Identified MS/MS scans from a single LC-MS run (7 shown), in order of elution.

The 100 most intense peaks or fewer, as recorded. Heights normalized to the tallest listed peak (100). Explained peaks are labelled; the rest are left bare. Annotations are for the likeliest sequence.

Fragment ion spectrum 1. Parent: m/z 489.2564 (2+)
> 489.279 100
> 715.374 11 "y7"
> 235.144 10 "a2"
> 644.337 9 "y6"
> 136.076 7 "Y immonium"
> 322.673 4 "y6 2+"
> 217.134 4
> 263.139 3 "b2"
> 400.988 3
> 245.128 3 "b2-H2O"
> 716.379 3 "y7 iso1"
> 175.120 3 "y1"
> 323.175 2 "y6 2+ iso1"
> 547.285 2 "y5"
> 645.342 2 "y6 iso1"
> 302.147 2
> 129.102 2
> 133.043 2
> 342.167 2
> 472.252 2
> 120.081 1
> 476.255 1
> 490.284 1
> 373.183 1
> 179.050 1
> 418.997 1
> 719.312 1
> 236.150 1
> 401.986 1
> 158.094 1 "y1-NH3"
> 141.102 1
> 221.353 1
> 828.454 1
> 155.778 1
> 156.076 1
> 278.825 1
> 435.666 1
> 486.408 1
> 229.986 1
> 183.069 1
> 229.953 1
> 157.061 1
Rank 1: YVAPAETAR
P(correct): 0.99

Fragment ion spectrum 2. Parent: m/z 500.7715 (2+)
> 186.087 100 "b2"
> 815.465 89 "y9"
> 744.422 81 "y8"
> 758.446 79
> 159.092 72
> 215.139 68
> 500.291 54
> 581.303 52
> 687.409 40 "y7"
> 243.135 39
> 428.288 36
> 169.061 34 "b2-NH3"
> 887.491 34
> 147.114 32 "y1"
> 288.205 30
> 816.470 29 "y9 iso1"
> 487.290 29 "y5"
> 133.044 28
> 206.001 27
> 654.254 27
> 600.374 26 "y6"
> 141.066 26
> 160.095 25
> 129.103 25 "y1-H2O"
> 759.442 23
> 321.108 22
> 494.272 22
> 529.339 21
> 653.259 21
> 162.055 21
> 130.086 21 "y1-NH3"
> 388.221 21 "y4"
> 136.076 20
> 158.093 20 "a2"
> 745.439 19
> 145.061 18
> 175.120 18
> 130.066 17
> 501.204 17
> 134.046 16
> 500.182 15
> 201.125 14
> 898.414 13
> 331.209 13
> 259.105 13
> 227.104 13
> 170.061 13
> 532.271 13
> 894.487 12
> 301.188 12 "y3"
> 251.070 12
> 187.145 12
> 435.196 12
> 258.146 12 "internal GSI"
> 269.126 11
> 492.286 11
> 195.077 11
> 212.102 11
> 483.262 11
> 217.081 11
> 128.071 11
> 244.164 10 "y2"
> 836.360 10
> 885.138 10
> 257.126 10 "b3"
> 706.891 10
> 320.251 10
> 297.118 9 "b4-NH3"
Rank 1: ANAGSIVSGPK
P(correct): 0.99
Probable second peptide in the scan: SGNYSYGVR (2+), giving b2 (145.061) | y1 (175.120) | b3 (259.105) | y3 (331.209) | y4 (494.272) | y5 (581.303)

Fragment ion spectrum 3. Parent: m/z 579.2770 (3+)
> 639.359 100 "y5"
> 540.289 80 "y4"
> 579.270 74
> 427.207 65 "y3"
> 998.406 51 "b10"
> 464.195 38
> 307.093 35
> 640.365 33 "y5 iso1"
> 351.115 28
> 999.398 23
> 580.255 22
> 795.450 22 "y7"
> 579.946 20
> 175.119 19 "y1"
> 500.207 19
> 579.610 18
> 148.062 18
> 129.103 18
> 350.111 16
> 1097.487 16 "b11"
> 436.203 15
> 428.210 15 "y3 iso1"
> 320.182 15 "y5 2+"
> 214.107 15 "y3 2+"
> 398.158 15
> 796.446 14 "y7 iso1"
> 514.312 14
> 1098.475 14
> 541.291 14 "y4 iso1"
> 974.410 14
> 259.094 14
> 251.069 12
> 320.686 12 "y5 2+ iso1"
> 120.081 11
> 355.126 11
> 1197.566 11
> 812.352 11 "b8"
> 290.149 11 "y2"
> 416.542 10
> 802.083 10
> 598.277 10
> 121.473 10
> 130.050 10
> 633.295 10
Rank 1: AC[Carbamidomethyl]GHSLEGEGVVLHDR
P(correct): 0.99

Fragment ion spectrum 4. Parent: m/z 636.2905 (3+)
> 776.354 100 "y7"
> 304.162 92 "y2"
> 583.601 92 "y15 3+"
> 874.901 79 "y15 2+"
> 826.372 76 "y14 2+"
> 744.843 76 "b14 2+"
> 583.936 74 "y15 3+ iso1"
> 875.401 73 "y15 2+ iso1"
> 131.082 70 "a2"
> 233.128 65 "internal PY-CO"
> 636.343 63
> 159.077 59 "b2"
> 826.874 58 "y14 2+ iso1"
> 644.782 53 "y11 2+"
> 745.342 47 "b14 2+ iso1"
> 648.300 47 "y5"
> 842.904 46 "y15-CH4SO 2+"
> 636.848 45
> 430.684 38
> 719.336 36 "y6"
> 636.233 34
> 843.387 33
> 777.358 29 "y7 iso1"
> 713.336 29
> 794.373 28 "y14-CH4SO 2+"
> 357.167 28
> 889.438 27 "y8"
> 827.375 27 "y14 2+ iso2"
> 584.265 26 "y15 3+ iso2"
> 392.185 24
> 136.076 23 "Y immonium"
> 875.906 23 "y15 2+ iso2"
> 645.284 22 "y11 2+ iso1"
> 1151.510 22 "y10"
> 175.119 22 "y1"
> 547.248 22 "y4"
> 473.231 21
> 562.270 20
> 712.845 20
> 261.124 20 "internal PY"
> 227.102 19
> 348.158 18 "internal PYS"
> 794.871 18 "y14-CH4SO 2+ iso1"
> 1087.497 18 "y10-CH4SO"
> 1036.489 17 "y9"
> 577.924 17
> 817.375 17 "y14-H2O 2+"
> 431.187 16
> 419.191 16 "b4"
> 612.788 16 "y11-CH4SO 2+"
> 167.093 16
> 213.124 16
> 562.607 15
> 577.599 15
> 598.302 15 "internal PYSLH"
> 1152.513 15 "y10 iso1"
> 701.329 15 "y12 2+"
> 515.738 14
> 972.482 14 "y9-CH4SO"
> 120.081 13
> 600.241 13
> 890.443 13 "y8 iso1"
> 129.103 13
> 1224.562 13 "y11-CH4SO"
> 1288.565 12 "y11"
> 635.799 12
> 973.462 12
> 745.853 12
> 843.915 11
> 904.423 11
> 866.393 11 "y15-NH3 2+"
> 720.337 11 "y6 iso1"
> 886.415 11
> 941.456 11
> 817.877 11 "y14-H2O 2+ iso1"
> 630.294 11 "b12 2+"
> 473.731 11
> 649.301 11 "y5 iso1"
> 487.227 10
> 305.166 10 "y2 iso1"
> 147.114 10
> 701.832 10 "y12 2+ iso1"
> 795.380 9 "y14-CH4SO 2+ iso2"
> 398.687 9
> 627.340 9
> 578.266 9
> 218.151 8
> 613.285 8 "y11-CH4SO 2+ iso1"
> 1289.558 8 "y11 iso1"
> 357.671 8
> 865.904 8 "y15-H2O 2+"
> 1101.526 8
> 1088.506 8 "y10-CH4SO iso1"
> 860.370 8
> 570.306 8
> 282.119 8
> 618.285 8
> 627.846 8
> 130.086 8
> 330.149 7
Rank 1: GTPYSLHDM[Oxidation]LGATQDER
P(correct): 0.99

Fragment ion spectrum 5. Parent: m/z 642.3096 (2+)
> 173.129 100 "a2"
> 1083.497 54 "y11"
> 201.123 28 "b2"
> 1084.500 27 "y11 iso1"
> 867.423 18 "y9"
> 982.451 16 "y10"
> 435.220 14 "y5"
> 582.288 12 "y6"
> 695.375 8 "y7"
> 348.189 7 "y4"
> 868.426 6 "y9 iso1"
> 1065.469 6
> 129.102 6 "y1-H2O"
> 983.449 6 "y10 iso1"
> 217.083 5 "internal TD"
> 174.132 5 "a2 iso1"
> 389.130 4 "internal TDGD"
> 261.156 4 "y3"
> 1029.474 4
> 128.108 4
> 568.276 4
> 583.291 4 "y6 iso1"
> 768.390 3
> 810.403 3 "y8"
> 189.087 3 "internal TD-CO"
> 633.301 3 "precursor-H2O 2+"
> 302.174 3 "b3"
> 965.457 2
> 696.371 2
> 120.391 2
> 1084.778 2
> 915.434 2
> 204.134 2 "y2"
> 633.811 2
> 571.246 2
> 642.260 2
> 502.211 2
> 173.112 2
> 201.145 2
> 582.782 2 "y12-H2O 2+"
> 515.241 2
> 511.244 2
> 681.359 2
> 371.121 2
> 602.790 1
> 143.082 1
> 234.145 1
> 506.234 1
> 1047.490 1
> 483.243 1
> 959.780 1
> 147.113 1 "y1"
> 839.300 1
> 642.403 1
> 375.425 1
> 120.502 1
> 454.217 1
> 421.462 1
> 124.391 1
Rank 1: TVTDGDLFSSGGK
P(correct): 0.99
Probable second peptide in the scan: AAINM[Oxidation]SLGGGYSK (2+), giving b2 (143.082) | y2 (234.145) | y6 (568.276) | y7 (681.359) | y8 (768.390) | y10 (1029.474)

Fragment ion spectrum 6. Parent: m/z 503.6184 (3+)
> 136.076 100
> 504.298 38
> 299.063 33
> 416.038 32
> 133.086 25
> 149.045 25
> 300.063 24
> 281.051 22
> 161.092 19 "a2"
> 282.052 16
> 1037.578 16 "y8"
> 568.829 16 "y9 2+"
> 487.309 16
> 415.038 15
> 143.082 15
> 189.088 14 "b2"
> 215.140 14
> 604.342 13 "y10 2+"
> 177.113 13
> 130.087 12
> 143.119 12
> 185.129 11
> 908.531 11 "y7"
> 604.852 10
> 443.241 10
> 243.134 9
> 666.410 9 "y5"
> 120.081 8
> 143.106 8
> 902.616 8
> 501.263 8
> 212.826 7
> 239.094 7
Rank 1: STIAVELEHQLLR
P(correct): 0.99

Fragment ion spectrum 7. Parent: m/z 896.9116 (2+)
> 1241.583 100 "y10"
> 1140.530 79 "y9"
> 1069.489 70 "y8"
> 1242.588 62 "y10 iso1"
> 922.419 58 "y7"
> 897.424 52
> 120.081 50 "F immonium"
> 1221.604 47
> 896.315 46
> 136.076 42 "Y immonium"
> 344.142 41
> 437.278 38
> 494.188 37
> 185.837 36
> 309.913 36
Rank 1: YGPSFTAFFQEQNEK
P(correct): 0.90

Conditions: The study covers Lathyrus oleraceus and Aspergillus oryzae RIB40. The sample: material: aqueous extract of colonized pea; time: 7 days; medium: whole yellow pea (solid-state fermentation). Digested with trypsin. Which instrument? Orbitrap Exploris 480.